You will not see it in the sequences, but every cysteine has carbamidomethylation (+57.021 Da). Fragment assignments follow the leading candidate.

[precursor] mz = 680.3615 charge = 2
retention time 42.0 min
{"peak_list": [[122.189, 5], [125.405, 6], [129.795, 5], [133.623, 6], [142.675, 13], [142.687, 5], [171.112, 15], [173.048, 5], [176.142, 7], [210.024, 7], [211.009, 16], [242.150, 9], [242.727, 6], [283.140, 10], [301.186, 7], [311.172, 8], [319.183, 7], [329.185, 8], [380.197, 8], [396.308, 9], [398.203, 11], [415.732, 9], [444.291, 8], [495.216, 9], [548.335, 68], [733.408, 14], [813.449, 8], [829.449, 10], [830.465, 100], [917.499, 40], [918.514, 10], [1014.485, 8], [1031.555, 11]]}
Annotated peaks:
548.335  y5
733.408  y7 +GQ
830.465  y8 +P
415.732  y8^2
917.499  y9 +S
1031.555  y10 +N
171.112  b2 +LG
242.150  b3 +A
329.185  b4 +S
813.449  y8-NH3
311.172  b4-H2O
301.186  a4
283.140  int. PGQ
398.203  int. PNSV
Likeliest peptide: LGASNSPGQPNSVK(+4) (0.99)
Modifications: a SILAC label on K14
Chemical formula: C56H90[2H]4N18O21
Calculated mass: 1358.7092 Da
Mass error: -0.6 ppm
Share of listed intensity explained: 68%
Backbone bonds with an ion: 7 of 13
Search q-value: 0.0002
From protein: RNA-binding protein 25 (RBM25, P49756)
Location: 672-685
Neutral mass: 1358.708 Da
Order not shown by the fragments: L1-G2, G8-Q9, P10-K14

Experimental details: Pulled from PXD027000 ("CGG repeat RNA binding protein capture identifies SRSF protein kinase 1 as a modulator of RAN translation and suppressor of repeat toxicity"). Organism(s): Homo sapiens. The peptides come from proteins digested with trypsin. Fragmentation was carried out by HCD, with Orbitrap Fusion as the instrument.